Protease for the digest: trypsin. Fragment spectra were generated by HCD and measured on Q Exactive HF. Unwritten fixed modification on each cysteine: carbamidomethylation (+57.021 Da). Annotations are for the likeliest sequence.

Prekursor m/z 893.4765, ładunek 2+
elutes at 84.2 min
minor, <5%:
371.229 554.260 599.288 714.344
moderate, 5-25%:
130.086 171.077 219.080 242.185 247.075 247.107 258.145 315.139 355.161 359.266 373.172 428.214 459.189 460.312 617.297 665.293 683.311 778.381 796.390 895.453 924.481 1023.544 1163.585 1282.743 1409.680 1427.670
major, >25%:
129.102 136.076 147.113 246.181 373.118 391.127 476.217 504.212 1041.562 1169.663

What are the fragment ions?
129.102: y1-H2O+ | 130.086: y1-NH3+ | 136.076: immonium Y | 147.113: y1+ | 219.080: a2+ | 242.185: LK internal | 246.181: y2+ | 247.075: b2+ | 258.145: SGL internal | 359.266: y3+ | 371.229: SGLL internal | 373.118: b4-H2O+ | 391.127: b4+ | 460.312: y4+ | 476.217: a5+ | 504.212: b5+ | 599.288: b6-H2O+ | 617.297: b6+ | 714.344: b13++ | 1023.544: y9-H2O+ | 1041.562: y9+ | 1163.585: b11+ | 1169.663: y10+ | 1282.743: y11+ | 1409.680: b13-H2O+

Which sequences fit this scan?
DMSGLLKPYSAYTLVK [99%]

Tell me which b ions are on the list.
b2, b4, b5, b6, b11 and b13.

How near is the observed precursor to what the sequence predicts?
Using the theoretical m/z of 893.4764, one obtains an error of +0.1 ppm.

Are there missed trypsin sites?
Count: 0.